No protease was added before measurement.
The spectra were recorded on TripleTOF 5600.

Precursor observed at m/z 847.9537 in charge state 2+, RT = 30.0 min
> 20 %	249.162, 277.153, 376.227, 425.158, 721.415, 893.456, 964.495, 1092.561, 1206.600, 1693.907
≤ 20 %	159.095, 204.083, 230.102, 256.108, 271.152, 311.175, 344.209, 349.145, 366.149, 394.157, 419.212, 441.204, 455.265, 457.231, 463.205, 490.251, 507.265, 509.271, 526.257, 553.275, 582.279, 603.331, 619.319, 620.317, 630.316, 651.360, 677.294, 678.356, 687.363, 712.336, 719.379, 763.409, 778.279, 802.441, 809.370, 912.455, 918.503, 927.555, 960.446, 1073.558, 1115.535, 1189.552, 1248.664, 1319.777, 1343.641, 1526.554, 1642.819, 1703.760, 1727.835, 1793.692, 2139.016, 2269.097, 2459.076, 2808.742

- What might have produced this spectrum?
  1. IYVINQAGDTIFNRA (prob. 99%)

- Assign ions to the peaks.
  249.162 is a2; 271.152 is internal NR; 277.153 is b2; 376.227 is b3; 455.265 is internal VINQ; 490.251 is y4-NH3; 507.265 is y4; 603.331 is b5; 651.360 is y12-H2O++; 721.415 is y6; 802.441 is b7; 893.456 is y8; 964.495 is y9; 1092.561 is y10; 1189.552 is y11-NH3; 1206.600 is y11

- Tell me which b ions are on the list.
  b2, b3, b5 and b7.

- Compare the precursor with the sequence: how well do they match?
  Against the calculated m/z of 847.9467, the error is +8.3 ppm.

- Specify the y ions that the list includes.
  y4, y6, y8, y9, y10 and y11.